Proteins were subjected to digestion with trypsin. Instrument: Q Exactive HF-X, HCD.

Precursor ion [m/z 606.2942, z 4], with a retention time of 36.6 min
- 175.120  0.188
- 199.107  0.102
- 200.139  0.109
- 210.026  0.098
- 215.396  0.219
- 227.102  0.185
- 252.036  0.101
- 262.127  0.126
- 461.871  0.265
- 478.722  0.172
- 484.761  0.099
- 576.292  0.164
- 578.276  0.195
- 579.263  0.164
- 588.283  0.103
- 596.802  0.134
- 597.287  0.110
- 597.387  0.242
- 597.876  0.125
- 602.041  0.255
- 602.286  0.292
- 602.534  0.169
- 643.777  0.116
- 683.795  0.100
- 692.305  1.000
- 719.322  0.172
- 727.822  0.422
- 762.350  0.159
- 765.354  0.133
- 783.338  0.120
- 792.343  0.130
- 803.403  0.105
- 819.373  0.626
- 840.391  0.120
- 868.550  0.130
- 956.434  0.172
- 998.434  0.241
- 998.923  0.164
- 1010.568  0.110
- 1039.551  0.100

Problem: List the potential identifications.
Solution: KGIKPEWEAPENSHGGEWQSR (very strong, 99%)

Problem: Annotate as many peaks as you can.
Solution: 175.12 is y1+, 199.11 is internal-PE-CO, 227.10 is internal-PE, 461.87 is y12+++, 478.72 is y8++, 484.76 is b8++, 576.29 is y4+, 579.26 is y10++, 602.04 is p-NH3++++, 602.29 is p-NH3++++ isotope, 602.53 is p-NH3++++ 2nd isotope, 643.78 is y11++, 683.80 is y12-NH3++, 692.31 is y12++, 719.32 is y13-NH3++, 727.82 is y13++, 762.35 is y6+, 765.35 is y20+++, 783.34 is y14-H2O++, 792.34 is y14++, 819.37 is y7+, 956.43 is y8+, 998.43 is y17++, 1039.55 is b9+

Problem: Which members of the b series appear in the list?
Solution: b8 and b9.